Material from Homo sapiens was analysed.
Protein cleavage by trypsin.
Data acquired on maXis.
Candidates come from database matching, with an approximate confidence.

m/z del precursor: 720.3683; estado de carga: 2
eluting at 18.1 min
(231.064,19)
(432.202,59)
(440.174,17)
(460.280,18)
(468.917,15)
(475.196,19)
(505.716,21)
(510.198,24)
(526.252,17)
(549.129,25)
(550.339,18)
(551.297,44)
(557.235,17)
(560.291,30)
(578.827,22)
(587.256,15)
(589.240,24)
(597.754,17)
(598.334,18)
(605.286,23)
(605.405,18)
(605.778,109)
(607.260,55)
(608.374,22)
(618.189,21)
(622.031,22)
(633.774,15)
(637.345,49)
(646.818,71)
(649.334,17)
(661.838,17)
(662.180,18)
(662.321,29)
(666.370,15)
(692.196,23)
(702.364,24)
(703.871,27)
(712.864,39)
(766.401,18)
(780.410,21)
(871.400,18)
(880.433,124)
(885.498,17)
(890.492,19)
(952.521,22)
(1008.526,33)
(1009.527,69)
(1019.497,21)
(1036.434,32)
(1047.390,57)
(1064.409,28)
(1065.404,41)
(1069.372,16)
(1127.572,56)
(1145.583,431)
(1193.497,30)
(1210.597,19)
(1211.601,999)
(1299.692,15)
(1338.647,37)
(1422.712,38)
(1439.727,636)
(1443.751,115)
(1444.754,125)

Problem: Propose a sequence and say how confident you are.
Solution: FFHKNEIWYR
Reliability: 0.99
Alternatives: none close

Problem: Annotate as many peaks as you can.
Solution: b3 = 432.20, b4 = 560.29, y4 = 637.35, y6 = 880.43, y7 = 1008.53, y8-H2O = 1127.57, y8 = 1145.58, parent = 1439.73

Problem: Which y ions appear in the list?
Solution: y4, y6, y7 and y8.